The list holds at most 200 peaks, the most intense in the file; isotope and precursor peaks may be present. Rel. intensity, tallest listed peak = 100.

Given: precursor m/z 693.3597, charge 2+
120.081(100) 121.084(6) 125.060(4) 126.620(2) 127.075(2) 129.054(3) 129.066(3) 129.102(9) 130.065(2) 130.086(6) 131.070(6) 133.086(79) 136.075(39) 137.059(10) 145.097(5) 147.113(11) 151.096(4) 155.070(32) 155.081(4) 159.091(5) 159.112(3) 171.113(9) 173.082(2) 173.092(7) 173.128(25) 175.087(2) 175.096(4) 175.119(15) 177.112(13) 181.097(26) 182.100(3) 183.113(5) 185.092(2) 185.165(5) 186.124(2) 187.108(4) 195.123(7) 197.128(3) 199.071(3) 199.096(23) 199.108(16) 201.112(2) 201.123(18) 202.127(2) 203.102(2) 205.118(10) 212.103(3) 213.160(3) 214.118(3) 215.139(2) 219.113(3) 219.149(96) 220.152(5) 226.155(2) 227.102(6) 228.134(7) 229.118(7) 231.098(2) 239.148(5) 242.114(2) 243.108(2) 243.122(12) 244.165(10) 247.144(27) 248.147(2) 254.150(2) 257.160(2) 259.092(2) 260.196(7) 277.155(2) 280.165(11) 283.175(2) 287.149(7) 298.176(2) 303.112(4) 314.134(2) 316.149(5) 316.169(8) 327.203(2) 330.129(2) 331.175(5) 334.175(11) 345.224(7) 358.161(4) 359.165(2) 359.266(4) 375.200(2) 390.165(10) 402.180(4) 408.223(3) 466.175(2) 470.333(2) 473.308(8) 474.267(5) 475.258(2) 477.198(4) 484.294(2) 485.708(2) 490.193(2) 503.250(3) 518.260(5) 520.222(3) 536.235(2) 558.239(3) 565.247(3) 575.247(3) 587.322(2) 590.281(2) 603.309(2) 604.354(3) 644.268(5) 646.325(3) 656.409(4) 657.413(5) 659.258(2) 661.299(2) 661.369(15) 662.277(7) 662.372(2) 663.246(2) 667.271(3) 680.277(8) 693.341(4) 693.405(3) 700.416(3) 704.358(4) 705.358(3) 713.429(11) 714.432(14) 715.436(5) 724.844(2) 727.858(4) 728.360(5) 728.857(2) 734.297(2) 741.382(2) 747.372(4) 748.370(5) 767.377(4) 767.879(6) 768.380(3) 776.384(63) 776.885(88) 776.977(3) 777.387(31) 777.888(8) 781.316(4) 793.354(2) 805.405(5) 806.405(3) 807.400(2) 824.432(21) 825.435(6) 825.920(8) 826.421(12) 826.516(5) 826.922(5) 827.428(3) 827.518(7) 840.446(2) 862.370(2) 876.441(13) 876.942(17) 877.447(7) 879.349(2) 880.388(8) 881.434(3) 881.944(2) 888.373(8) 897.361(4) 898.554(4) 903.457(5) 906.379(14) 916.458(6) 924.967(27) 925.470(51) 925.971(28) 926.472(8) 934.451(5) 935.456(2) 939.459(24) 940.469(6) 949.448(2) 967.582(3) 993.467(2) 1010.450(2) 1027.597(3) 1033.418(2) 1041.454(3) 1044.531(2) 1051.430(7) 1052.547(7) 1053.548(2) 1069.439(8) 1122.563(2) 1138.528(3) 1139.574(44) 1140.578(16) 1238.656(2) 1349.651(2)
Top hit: FVSLDYGMNVLK
ID confidence: almost certain, 99%
Also possible: n/a
PTMs: none; Molecular formula: C64H100N14O18S; Error: -0.9 ppm; Bond coverage: 10 of 11; Residues the ladder does not order: F1-V2
Fragment ions:
147.113: y(1)
260.196: y(2)
359.266: y(3)
473.308: y(4)
604.354: y(5)
661.369: y(6)
824.432: y(7)
939.459: y(8)
1052.547: y(9)
1139.574: y(10)
247.144: b(2)
334.175: b(3)
129.102: y(1)-H2O
130.086: y(1)-NH3
587.322: y(5)-NH3
518.260: y(9)-NH3++
219.149: a(2)
303.112: int GMN
316.149: int SLD
327.203: int NVL
402.180: int GMNV
466.175: int YGMN
120.081: imm F
136.075: imm Y
121.084: imm F M+1
220.152: a(2) M+1
248.147: b(2) M+1
662.372: y(6) M+1
825.435: y(7) M+1
940.469: y(8) M+1
1053.548: y(9) M+1
1140.578: y(10) M+1

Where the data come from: Organism(s): Marchantia polymorpha. Proteolysis: trypsin. Precursors were fragmented using HCD; instrument: Orbitrap Exploris 480.